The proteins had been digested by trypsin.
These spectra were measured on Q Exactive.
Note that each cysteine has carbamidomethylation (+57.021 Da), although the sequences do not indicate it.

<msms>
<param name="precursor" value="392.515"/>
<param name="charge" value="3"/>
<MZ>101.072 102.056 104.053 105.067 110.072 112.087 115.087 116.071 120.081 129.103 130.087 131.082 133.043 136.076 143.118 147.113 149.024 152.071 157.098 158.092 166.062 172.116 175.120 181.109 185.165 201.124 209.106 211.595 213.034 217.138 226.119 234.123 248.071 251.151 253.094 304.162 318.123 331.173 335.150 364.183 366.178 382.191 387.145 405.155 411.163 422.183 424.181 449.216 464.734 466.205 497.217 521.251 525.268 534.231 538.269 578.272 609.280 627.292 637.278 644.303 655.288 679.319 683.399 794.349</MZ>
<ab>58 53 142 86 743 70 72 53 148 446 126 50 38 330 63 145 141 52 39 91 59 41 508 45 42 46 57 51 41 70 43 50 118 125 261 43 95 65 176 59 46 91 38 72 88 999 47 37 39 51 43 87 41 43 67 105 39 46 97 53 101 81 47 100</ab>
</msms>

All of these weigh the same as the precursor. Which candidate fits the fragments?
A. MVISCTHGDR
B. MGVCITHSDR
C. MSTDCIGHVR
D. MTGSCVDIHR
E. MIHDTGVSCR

The peptide is MIHDTGVSCR (E).

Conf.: 0.99
Matched peaks: 104.053 = imm. M; 110.072 = imm. H; 112.087 = imm. R-NH3; 129.103 = internal GV-CO; 133.043 = imm. C(cam); 157.098 = internal GV; 158.092 = y1-NH3+; 175.120 = y1+; 211.595 = y3++; 217.138 = a2+; 248.071 = internal SC; 251.151 = internal IH; 253.094 = internal HD; 318.123 = y2-NH3+; 335.150 = y2+; 364.183 = b3-H2O+; 366.178 = internal IHD; 382.191 = b3+; 405.155 = y3-NH3+; 411.163 = internal HDTG; 422.183 = y3+; 466.205 = y8++; 497.217 = b4+; 521.251 = y4+; 578.272 = y5+; 627.292 = a6+; 637.278 = b6-H2O+; 655.288 = b6+; 679.319 = y6+; 794.349 = y7+